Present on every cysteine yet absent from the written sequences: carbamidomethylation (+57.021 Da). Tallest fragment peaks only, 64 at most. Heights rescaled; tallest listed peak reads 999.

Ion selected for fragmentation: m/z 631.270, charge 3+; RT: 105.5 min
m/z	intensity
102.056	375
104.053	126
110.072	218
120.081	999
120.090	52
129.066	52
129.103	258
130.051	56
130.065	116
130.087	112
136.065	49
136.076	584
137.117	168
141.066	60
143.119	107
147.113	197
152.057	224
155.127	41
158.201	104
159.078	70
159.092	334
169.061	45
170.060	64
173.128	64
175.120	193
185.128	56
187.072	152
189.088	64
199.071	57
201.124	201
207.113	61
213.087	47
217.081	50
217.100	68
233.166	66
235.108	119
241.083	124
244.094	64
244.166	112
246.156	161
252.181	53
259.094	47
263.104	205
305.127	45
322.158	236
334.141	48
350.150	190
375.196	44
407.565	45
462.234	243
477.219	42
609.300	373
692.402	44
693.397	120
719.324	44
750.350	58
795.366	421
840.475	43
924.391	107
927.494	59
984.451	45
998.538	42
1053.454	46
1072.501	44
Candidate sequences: {"WYVGEGM[Oxidation]EEGEFSEAR": "very high, 99%"}
Mods: oxidation on M7 | Molecular formula: C82H114N20O30S | Monoisotopic mass: 1890.7730 Da | Explained intensity: 61% | Backbone bonds with an ion: 8 of 15 | Precursor neutral mass: 1890.788 Da
Annotated peaks:
- 102.06: E immonium
- 104.05: M immonium
- 120.08: F immonium
- 136.08: Y immonium
- 159.08: int. GE-CO
- 159.09: W immonium
- 169.06: int. GE-H2O
- 175.12: y1
- 187.07: int. GE
- 189.09: int. SE-CO
- 199.07: int. SE-H2O
- 207.11: int. FS-CO
- 217.08: int. SE
- 217.10: int. FS-H2O
- 235.11: int. FS
- 241.08: int. EE-H2O
- 244.09: int. GEG
- 246.16: y2
- 259.09: int. EE
- 322.16: a2
- 334.14: int. GEF
- 350.15: b2
- 375.20: y3
- 462.23: y4
- 609.30: y5
- 795.37: y7
- 1053.45: y9

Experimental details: The biological source of the sample is Homo sapiens. Precursor fragmentation: HCD.